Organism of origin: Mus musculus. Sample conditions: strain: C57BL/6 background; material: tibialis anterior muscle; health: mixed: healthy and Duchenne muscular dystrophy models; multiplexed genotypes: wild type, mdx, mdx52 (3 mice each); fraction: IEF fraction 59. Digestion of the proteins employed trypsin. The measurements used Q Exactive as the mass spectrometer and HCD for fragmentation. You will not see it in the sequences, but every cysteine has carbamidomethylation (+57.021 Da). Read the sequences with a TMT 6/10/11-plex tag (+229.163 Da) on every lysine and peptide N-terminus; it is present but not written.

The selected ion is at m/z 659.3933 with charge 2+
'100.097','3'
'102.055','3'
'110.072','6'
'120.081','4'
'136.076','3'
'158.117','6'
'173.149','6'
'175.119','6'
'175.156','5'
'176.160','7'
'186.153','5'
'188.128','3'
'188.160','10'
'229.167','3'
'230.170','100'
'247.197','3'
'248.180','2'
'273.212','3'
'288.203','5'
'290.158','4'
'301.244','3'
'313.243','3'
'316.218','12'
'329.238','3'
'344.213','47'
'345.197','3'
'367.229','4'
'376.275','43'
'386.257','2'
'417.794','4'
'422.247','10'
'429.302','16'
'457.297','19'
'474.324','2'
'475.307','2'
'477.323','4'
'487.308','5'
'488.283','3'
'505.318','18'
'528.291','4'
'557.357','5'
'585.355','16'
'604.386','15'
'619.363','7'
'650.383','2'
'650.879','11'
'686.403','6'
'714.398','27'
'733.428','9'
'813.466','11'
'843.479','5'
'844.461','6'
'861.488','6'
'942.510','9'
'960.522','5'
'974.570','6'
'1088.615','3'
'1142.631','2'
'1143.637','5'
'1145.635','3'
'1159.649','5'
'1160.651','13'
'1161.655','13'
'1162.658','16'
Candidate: NLQEVEK
Estimated probability: 99%
Modified residues: only the fixed ones
Calculated mass: 1316.7706 Da
Mass error: +1.1 ppm
Bonds covered: 6 of 6
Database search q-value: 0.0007
Order not fixed by the main ion series: none
Annotation: 376.28 [y1], 505.32 [y2], 604.39 [y3], 733.43 [y4], 861.49 [y5], 974.57 [y6], 344.21 [b1], 457.30 [b2], 585.36 [b3], 714.40 [b4], 813.47 [b5], 942.51 [b6], 487.31 [y2-18], 843.48 [y5-18], 844.46 [y5-17], 316.22 [a1], 429.30 [a2], 557.36 [a3], 686.40 [a4], 650.38 [p-18^2+], 650.88 [p-17^2+], 102.06 [Imm-E], 230.17 [intact tag]